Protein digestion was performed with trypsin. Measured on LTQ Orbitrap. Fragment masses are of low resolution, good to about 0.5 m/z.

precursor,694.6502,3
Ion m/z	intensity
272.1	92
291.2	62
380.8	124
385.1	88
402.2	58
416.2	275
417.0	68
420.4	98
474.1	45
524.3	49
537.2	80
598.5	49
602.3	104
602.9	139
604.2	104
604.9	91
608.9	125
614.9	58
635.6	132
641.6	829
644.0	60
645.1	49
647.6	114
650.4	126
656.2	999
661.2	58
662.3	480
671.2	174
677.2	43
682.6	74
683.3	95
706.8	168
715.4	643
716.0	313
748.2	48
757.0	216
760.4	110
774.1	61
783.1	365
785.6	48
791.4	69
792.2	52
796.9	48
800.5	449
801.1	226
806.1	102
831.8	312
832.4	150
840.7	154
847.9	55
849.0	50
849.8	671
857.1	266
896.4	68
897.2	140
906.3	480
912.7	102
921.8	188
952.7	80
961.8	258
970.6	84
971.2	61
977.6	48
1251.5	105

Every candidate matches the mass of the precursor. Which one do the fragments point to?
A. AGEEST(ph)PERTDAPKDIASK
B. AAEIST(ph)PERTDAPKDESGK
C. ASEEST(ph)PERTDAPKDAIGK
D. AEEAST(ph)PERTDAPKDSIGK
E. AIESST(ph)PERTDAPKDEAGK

B, AAEIST(ph)PERTDAPKDESGK.

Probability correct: 95%
Matched peaks: y3 291.2, y4 420.4, y7 760.4, y7^2 380.8, y8^2 416.2, y9^2 474.1, y10^2 524.3, y11^2 602.3, y13^2 715.4, y14^2 806.1, y15^2 849.8, y16^2 906.3, y17^2 970.6, y17^3 647.6, y18^3 671.2, b3 272.1, b4 385.1, b11 1251.5, b15^2 831.8, b16^2 896.4, y14-98^2 757.0, y14-18^2 796.9, y15-98^2 800.5, y16-98^2 857.1, b13-98^2 661.2, b15-98^2 783.1, b16-98^2 847.9, precursor-98^3 662.3